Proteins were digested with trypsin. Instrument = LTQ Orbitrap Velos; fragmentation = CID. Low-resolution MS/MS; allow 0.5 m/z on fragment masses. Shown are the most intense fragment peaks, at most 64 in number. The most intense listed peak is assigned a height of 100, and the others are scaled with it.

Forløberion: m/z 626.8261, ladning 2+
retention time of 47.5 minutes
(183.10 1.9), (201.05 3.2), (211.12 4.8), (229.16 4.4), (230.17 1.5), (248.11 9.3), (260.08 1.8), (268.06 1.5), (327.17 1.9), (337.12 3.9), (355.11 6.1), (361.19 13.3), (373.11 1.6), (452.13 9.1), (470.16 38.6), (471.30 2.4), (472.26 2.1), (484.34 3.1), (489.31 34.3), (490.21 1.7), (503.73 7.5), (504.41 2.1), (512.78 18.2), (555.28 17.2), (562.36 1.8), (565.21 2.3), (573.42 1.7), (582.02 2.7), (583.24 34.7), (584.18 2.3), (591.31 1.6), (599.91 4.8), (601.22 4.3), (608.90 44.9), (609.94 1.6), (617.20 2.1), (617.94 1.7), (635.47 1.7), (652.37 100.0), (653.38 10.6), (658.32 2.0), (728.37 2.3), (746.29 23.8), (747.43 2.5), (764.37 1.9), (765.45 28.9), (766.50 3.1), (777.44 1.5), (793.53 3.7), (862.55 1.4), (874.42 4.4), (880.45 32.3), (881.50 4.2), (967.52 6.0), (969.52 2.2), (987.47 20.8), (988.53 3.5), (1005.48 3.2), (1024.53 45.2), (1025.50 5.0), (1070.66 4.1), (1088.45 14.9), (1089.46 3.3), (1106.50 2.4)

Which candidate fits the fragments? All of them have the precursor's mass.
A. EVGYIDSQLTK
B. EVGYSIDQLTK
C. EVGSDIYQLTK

C, which is EVGSDIYQLTK.

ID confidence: confident
Peak assignments: 652.37 y5, 1024.53 y9, 470.16 b5-H2O, 583.24 b6-H2O, 489.31 y4, 880.45 y7, 765.45 y6, 746.29 b7-H2O, 987.47 b9-H2O, 512.78 y9²⁺, 1088.45 b10-H2O, 361.19 y3, 653.38 y5 iso1, 248.11 y2, 355.11 b4-H2O, 967.52 y8, 1025.50 y9 iso1, 211.12 b2-H2O, 229.16 b2, 874.42 b8-H2O, 601.22 b6, 881.50 y7 iso1, 201.05 a2, 1005.48 b9, 484.34 y8²⁺, 766.50 y6 iso1, 1106.50 b10, 584.18 b6-H2O iso1, 764.37 b7, 490.21 y4 iso1